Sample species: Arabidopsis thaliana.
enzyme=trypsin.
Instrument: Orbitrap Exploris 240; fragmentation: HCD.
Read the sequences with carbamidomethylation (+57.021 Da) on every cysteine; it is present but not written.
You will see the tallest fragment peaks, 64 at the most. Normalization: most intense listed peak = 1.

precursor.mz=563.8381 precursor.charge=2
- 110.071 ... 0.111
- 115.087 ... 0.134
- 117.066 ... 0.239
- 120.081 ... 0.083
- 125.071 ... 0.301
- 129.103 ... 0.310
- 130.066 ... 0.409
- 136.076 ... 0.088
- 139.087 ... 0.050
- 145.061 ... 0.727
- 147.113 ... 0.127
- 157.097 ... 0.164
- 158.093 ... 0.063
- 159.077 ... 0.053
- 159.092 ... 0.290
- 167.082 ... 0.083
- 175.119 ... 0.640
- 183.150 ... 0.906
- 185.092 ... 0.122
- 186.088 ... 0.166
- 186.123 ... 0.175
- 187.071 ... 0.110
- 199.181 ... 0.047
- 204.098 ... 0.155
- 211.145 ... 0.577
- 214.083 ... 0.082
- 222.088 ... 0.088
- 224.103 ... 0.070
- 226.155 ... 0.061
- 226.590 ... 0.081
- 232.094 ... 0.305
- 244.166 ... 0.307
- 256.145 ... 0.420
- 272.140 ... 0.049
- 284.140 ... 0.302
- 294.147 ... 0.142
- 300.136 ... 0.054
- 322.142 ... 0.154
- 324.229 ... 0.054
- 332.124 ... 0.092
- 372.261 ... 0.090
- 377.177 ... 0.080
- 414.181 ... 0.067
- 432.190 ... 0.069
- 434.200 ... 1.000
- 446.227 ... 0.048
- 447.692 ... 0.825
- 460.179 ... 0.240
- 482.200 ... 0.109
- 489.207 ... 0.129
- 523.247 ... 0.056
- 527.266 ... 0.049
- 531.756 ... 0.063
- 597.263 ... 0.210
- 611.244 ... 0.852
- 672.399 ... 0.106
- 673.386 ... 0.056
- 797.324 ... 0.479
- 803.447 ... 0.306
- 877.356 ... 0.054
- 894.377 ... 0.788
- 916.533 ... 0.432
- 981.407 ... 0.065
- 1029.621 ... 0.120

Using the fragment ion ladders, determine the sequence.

For the precursor at m/z 563.8381 in charge state 2+, the neutral mass is 1125.662 Da.

y ions, from the C-terminus, starting at water plus a proton (19.018):
y1 147.113: +128.095 = K
y2 244.166: +97.053 = P
y3 372.261: +128.095 = K
y? 803.447: +431.186 = a stretch that the mass alone does not identify
y? 916.533: +113.086 = L/I
y? 1029.621: +113.088 = L/I
Remainder from the last y ion to MH+: 97.05 = P

Reading from the N-terminal end, the b series starts at a proton (1.007):
b2 211.145: +210.138 = a gap that fits L/I + P (order open)
b3 324.229: +113.084 = L/I

Putting the steps together: PLL<gap 431.186>KPK. This is not a full sequence. Leu and Ile weigh the same, so both are written L.

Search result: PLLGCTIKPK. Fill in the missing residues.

The gap of 431.186 is GC[Carbamidomethyl]TI, calculated 431.184.
Its calculated mass is 1125.658 Da, and the precursor gives 1125.662.

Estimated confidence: almost certain, 99%
Matched peaks: [(129.103, "y1-H2O"), (147.113, "y1"), (183.150, "a2"), (211.145, "b2"), (226.155, "y2-H2O"), (244.166, "y2"), (324.229, "b3"), (372.261, "y3"), (803.447, "y7"), (916.533, "y8"), (1029.621, "y9")]